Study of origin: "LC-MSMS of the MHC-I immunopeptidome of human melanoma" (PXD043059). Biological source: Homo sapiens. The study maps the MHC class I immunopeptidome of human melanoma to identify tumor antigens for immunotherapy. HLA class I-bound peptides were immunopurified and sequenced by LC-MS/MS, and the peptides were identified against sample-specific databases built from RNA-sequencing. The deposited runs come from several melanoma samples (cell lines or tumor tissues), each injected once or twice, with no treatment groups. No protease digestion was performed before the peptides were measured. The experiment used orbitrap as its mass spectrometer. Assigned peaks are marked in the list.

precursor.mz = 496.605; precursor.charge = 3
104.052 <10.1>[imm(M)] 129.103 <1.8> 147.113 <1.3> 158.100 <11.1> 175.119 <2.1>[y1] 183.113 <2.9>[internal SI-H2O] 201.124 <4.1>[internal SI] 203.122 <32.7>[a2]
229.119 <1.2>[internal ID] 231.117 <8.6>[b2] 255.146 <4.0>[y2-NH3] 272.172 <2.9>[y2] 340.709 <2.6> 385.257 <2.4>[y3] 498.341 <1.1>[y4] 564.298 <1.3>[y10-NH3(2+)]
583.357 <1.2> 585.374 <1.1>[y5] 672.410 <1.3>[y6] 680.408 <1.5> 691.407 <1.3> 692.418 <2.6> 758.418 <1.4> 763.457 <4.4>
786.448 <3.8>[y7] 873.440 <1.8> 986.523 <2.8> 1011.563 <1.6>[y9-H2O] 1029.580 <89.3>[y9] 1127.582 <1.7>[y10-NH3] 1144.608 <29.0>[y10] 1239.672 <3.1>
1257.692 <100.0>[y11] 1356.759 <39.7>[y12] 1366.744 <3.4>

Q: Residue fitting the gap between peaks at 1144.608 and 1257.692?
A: The residue matching the gap of 113.084 is leucine or isoleucine (L/I), residue mass 113.084.

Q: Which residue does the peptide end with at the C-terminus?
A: Arginine [R].

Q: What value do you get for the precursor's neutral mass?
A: In daltons, 1486.793, from (m/z − 1.00728) × 3.

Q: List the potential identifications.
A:
- MVIDSRNSSILPR (99%)